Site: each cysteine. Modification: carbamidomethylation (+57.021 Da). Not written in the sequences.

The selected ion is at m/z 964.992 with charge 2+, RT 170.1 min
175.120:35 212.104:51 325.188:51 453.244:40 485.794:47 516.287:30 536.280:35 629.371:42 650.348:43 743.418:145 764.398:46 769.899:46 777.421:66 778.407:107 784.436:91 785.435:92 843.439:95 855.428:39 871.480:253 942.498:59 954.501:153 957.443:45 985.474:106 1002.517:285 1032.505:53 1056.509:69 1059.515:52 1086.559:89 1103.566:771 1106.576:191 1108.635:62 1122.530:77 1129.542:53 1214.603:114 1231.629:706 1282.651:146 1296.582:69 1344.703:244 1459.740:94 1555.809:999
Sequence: ELMPNLQTMQNLQNVR - confident, 99%
Chemical formula: C80H137N25O26S2
Calculated monoisotopic mass: 1927.9608 Da
Cleavages seen: 10 of 15
Species: Toxoplasma gondii
Observed mass: 1927.969 Da
Peak annotations:
y1	175.120
internal PN	212.104
internal PNL	325.188
internal PNLQ	453.244
y4	516.287
y5	629.371
y6	743.418
y13-NH3++	769.899
y13++	778.407
y7	871.480
y8	1002.517
y9	1103.566
y10-NH3	1214.603
y10	1231.629
y11	1344.703
y13	1555.809

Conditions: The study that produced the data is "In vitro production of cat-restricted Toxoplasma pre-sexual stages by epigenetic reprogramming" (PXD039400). Species listed for the study: Homo sapiens and Toxoplasma gondii RH. Sample conditions: strain: RH AP2XII-1 mAID / AP2XI-2 mAID; material: infected human foreskin fibroblast cells; genotype: AP2XII-1 and AP2XI-2 conditional double knockdown (auxin-inducible degron); treatment: indole-3-acetic acid (AP2 depletion); time: 48 h; medium: DMEM with 10% fetal bovine serum. For digestion, trypsin was used. Which instrument? Q Exactive HF.